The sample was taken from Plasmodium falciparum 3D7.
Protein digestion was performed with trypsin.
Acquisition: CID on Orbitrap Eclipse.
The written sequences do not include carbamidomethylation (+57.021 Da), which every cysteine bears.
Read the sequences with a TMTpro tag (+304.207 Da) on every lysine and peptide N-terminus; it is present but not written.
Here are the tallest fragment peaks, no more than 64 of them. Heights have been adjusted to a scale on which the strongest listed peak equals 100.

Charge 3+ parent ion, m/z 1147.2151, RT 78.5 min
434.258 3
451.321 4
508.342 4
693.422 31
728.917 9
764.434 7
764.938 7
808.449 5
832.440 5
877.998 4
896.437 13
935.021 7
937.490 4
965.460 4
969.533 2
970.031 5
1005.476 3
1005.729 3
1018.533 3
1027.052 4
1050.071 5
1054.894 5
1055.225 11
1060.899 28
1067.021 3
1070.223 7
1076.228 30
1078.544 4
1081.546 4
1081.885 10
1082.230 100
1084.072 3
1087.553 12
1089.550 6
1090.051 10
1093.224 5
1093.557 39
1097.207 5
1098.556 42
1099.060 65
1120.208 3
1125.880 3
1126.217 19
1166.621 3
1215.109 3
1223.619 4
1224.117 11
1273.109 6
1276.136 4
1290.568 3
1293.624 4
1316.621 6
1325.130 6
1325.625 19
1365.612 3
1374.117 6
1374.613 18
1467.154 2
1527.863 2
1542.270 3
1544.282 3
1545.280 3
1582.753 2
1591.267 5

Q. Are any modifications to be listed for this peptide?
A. Yes - oxidation on M2, phosphorylation on S6 and phosphorylation on S10.

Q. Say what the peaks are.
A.
b1 434.258
y1 451.321
y2 508.342
y4 693.422
y8^2+ 728.917
y9^2+ 764.434
y9^2+ 13C 764.938
y5 808.449
b5-64 832.440
y11^2+ 877.998
b5 896.437
y12^2+ 935.021
y6 937.490
b6-98 965.460
y13-98^2+ 969.533
y13-98^2+ 13C 970.031
y14-17^2+ 1067.021
b7-98 1078.544
prec-64^3+ 1125.880
y17-98^2+ 1223.619
b8 1290.568
b18-98^2+ 1325.130
b18-98^2+ 13C 1325.625
b18^2+ 1374.117
b18^2+ 13C 1374.613
y9 1527.863

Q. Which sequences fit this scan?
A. EM[Oxidation]LSDS[Phospho]LNNS[Phospho]NNIASKEDGQGK (98%)

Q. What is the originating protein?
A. Eukaryotic translation initiation factor 3 subunit C (PF3D7_1206200, Q8I5Y3), residues 555 to 576.

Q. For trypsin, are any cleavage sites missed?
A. 1 (after K16).

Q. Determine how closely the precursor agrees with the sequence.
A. The calculated m/z comes out at 1147.2138, for an error of +1.1 ppm.

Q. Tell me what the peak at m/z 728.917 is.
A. Assignment for m/z 728.917: y8^2+, i.e. the last 8 residues (SKEDGQGK), charge 2+.